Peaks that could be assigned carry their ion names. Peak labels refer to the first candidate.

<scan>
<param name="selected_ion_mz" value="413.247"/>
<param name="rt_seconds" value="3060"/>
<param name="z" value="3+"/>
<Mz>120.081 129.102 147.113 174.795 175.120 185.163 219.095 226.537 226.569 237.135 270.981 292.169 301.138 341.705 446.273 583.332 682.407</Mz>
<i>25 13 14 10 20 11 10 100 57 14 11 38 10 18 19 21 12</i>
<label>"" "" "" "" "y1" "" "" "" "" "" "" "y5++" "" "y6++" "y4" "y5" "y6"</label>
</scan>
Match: ESLLLVHSLAR
Assignment confidence: highly likely
Modifications: none | Observed mass: 1236.719 Da | Order not shown by the fragments: E1-L5, S8-A10

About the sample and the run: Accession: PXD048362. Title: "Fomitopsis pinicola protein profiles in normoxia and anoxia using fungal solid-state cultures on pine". Derived from Fomitopsis pinicola. Digestion: trypsin. The instrument used was Orbitrap Exploris 480.